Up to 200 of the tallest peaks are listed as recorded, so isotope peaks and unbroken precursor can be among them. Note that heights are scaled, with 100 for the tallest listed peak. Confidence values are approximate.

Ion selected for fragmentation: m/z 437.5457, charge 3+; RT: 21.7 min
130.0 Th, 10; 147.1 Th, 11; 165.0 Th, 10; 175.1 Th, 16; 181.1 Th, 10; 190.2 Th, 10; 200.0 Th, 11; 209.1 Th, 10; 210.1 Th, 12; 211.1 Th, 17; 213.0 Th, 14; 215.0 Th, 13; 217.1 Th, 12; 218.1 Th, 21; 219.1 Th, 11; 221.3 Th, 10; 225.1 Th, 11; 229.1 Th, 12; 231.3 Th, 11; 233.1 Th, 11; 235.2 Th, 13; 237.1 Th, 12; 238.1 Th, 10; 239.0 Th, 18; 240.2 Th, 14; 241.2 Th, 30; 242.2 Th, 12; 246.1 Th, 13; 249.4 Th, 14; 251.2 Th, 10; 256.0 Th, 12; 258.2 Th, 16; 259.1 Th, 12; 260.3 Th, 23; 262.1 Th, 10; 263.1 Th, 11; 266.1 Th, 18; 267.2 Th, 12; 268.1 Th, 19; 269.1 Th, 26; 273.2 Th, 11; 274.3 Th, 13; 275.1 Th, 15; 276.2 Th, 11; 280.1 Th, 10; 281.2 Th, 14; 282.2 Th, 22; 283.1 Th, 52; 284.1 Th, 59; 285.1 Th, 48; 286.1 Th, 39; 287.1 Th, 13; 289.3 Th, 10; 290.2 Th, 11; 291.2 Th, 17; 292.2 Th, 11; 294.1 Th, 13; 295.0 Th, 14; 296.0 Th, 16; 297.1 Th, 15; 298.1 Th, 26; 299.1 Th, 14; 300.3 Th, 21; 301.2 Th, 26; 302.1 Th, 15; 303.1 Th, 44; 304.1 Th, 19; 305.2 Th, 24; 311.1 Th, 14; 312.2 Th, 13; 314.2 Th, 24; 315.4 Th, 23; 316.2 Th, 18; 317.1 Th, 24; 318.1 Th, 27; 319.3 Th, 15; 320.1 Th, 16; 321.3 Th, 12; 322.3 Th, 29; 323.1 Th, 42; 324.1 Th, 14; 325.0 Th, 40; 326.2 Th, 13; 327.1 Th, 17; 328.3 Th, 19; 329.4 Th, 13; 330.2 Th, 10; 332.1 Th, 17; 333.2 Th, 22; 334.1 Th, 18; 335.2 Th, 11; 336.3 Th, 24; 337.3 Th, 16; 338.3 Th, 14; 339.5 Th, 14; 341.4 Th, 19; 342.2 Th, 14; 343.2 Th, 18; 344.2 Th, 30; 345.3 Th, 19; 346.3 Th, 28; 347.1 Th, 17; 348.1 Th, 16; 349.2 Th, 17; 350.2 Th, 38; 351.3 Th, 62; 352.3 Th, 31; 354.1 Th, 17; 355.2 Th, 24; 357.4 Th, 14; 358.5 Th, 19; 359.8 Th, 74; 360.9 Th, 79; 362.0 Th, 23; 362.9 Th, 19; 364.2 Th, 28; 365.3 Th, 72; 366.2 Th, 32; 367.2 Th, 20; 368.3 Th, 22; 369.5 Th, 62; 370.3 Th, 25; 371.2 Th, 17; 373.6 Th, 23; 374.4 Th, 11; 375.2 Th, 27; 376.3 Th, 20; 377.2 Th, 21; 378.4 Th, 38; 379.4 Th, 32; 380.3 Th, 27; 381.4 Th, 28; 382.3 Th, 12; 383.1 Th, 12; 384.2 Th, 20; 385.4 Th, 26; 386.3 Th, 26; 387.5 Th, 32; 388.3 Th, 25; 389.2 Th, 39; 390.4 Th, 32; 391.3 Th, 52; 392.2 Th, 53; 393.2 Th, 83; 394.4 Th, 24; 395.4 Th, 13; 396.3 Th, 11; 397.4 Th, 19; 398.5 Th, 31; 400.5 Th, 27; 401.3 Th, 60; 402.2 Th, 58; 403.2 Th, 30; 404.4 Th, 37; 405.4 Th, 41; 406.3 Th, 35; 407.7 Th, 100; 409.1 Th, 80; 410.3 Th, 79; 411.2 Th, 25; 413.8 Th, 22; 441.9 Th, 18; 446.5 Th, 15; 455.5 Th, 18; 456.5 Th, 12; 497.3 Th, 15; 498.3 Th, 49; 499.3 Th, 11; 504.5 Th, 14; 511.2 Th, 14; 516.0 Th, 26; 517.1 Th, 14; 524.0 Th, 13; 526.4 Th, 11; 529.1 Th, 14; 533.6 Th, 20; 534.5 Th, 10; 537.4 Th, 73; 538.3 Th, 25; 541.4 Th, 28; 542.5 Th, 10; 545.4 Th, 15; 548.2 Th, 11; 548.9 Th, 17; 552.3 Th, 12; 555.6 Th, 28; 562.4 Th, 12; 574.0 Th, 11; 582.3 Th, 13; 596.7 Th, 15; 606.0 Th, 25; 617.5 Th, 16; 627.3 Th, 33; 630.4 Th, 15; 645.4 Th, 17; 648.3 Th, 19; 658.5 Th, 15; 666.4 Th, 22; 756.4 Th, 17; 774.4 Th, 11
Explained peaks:
| m/z | ion |
|---|---|
| 147.1 | y1+ |
| 218.1 | y2+ |
| 323.1 | b5++ |
| 365.3 | y3+ |
| 398.5 | y7++ |
| 537.4 | y5+ |
| 538.3 | y5+ isotope |
| 645.4 | b5+ |
| 666.4 | y6+ |
| 774.4 | b6+ |
Candidate: ERTEEETAFAK
Assignment confidence: 95%
Chemical formula: C55H87N15O22
Theoretical neutral mass: 1309.6150 Da
Precursor error: +0.2 ppm
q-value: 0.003
Protein's organism: Trypanosoma cruzi
Precursor neutral mass: 1309.615 Da
Residues the ladder does not order: E1-E4, T7-A8

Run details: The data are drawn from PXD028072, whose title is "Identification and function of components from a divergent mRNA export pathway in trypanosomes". organism=Trypanosoma cruzi Dm28c. Experimental condition: strain: Dm28c; genotype: wild type. Proteins were cut into peptides with trypsin. The mass spectrometer used for acquisition was LTQ Orbitrap XL ETD. Fragments were measured at unit resolution, so match them within 0.5 m/z.